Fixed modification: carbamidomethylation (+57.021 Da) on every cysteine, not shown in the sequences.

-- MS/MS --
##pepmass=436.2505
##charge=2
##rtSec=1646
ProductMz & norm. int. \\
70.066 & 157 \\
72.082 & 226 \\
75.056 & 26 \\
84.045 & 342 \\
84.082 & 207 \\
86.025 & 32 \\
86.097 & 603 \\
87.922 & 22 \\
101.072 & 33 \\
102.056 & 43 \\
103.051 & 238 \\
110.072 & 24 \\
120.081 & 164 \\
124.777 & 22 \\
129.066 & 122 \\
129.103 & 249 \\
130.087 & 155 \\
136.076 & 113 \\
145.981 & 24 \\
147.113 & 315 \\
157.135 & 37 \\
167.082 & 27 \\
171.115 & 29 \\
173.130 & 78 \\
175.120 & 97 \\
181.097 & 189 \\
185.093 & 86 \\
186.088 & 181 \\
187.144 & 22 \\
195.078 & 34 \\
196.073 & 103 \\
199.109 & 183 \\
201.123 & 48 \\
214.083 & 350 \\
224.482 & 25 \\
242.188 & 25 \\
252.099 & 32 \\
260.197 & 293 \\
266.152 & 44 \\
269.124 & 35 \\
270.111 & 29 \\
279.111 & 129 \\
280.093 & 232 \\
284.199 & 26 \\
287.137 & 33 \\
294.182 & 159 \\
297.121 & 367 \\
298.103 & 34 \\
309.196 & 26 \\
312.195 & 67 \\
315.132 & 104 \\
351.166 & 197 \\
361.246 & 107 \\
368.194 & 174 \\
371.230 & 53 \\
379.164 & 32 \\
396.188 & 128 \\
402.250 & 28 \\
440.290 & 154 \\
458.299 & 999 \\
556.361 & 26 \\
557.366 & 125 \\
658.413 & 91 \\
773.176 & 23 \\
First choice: [Formyl]-GQTVPTIK [very likely]
Chemical formula: C38H66N10O13
Precursor mass error: +6.1 ppm
Backbone bonds with an ion: 7 of 7
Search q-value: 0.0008
Species: Sordaria macrospora
Order not shown by the fragments: none
Peaks accounted for: 70.066 = immonium P | 72.082 = immonium V | 84.045 = immonium Q-17 | 84.082 = immonium K-17 | 86.025 = b1 | 86.097 = immonium L/I | 101.072 = immonium Q | 129.103 = y1-18 | 130.087 = y1-17 | 147.113 = y1 | 171.115 = PT-28 internal | 173.130 = TV-28 internal | 181.097 = PT-18 internal | 186.088 = a2 | 196.073 = b2-18 | 199.109 = PT internal | 201.123 = TV internal | 214.083 = b2 | 242.188 = y2-18 | 260.197 = y2 | 287.137 = a3 | 294.182 = PTI-18 internal | 297.121 = b3-18 | 298.103 = b3-17 | 312.195 = PTI internal | 315.132 = b3 | 361.246 = y3 | 396.188 = b4-18 | 440.290 = y4-18 | 458.299 = y4 | 557.366 = y5 | 658.413 = y6

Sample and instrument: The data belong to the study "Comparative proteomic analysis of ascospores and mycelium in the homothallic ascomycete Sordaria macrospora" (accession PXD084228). Taxonomy: Sordaria macrospora. Conditions of this sample: genotype: wild type; medium: SWG medium. Digestion enzyme: trypsin. Measured on Q Exactive HF (HCD).